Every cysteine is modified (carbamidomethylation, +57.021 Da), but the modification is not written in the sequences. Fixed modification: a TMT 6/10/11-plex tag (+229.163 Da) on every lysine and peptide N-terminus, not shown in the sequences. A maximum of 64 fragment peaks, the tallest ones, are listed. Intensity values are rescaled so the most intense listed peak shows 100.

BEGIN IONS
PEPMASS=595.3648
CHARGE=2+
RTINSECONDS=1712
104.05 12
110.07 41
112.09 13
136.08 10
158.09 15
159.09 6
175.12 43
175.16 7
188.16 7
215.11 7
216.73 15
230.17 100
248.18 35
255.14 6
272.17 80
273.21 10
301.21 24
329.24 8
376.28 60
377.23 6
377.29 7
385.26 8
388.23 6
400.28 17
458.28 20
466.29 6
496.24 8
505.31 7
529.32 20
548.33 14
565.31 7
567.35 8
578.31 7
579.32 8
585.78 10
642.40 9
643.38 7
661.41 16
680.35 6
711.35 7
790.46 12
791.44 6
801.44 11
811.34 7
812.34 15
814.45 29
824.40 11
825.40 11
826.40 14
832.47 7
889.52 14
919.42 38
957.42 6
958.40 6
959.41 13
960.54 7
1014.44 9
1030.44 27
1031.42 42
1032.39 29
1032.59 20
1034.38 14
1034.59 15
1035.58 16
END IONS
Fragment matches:
230.17 whole tag
376.28 y1
814.45 b6
301.21 b1
529.32 b3
400.28 b2
661.41 y4
548.33 y3
889.52 y6
790.46 y5
273.21 a1
642.40 b4
Leading candidate: AVELGDK (confidence 95%)
Calculated monoisotopic mass: 1188.7120 Da
Mass error: +2.6 ppm
Share of listed intensity explained: 30%
Backbone bonds with an ion: 5 of 6
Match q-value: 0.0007
Protein match: Ubiquitin carboxyl-terminal hydrolase 7 (Usp7, A0A8I5ZZJ8)
Position in protein: 967-973
Neutral mass: 1188.715 Da

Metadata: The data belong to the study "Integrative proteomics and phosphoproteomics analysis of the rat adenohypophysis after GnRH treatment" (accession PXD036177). organism=Rattus norvegicus. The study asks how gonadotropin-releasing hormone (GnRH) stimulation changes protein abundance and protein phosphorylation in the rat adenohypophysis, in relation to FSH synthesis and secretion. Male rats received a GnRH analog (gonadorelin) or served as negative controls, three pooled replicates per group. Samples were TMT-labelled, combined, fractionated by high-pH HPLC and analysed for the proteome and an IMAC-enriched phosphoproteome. Conditions of this sample: material: adenohypophysis; multiplexed conditions: negative control and GnRH (gonadorelin) treated. Protease used: trypsin. Spectra were acquired by HCD fragmentation; the instrument was Q Exactive HF.